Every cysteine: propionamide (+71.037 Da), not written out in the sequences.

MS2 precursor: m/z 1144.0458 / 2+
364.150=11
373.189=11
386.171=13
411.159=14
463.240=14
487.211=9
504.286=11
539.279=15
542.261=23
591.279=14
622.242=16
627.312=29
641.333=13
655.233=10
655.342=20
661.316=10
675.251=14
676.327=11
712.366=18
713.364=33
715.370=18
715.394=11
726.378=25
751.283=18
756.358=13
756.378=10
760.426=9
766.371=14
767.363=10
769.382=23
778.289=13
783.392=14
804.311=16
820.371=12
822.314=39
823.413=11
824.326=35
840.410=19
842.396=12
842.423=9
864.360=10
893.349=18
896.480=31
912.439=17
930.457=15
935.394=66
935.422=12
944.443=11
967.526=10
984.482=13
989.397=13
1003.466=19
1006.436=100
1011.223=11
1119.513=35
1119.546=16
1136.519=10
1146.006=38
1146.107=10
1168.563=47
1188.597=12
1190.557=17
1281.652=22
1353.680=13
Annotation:
ion	m/z
y3	386.171
y6	627.312
y7	726.378
y9	912.439
y12	1168.563
y13	1281.652
b3	364.150
b5	622.242
b6	751.283
b7	822.314
b8	935.394
b9	1006.436
b10	1119.513
b11	1190.557
y8-H2O	823.413
b7-H2O	804.311
Proposed peptide: FDTEEEAIAIANAADVGLAGYF
How sure: 99%
PTMs: none
Chemical formula: C103H151N23O36
Precursor error: +3.4 ppm
Matched intensity: 40%
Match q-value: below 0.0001
Protein: Succinate-semialdehyde dehydrogenase, mitochondrial (ALDH5A1, P51649)
Position in protein: 449-470
Measured neutral mass: 2286.077 Da
Order not shown by the fragments: F1-T3, N12-A13, A14-D15, G17-A19, G20-F22

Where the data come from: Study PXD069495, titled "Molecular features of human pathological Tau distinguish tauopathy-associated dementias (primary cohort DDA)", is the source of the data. Material from Homo sapiens was analysed. The sample: material: cerebral cortex; clinical group: chronic traumatic encephalopathy; extract: sarkosyl-insoluble fraction. The protease used was trypsin. Instrument = timsTOF Pro.